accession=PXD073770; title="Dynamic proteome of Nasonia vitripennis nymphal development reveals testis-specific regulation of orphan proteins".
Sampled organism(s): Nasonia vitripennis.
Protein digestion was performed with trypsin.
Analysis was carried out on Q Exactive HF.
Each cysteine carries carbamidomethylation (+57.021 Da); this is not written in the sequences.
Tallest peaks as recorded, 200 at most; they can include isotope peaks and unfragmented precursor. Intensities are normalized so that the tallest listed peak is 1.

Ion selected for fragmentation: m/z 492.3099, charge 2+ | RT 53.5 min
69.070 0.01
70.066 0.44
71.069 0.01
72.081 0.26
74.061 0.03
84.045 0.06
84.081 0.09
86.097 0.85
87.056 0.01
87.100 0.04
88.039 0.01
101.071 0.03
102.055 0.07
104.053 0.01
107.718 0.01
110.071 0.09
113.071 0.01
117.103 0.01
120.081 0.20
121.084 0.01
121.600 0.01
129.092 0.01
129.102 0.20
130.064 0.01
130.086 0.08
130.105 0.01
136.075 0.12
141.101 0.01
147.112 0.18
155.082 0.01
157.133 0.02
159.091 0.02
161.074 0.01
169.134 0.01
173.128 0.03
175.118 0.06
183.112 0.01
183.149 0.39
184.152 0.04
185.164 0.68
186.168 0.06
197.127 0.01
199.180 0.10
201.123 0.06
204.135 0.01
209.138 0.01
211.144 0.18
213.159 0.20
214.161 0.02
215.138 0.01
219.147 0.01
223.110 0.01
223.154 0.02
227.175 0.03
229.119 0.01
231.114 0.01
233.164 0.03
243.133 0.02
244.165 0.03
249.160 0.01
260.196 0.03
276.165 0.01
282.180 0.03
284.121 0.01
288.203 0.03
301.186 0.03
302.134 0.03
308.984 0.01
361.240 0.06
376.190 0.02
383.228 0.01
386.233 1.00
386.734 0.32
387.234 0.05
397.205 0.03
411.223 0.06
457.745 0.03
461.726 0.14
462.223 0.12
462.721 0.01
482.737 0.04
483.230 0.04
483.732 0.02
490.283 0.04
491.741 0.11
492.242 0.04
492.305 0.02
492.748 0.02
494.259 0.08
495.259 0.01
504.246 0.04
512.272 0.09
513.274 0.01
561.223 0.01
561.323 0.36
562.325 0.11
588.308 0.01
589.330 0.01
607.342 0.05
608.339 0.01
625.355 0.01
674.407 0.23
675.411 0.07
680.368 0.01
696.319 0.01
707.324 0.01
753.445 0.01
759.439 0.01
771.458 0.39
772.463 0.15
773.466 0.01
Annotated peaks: 70.066 [imm(P)], 71.069 [imm(P)+i], 72.081 [imm(V)], 74.061 [imm(T)], 84.045 [imm(E-H2O)], 84.081 [imm(K-NH3)], 86.097 [imm(L/I)], 87.100 [imm(L/I)+i], 102.055 [imm(E)], 129.102 [y1-H2O], 130.086 [y1-NH3], 130.105 [y1-H2O+i], 147.112 [y1], 169.134 [int(VP-CO)], 183.149 [int(PL-CO)], 184.152 [int(PL-CO)+i], 185.164 [a2], 186.168 [a2+i], 197.127 [int(VP)], 211.144 [int(PL)], 213.159 [b2], 214.161 [b2+i], 215.138 [int(TI)], 260.196 [y2], 282.180 [int(PLA)], 284.121 [int(AET-H2O)], 302.134 [int(AET)], 361.240 [y3], 386.233 [y7^2], 386.734 [y7^2+i], 387.234 [y7^2+2i], 411.223 [int(PLAE)], 490.283 [y4], 492.305 [precursor^2], 512.272 [int(PLAET)], 513.274 [int(PLAET)+i], 561.323 [y5], 562.325 [y5+i], 625.355 [int(PLAETI)], 674.407 [y6], 675.411 [y6+i], 753.445 [y7-H2O], 771.458 [y7], 772.463 [y7+i], 773.466 [y7+2i]
Sequence: LVPLAETIK, probability 99%
PTMs: none; Elemental formula: C46H82N10O13; Calculated mass: 982.6063 Da; Matched intensity: 78%; Bonds covered: 7 of 8; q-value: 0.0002; Protein match: ATP synthase subunit beta (A0A7M6UFJ1); Protein positions: 472-480; Species: Nasonia vitripennis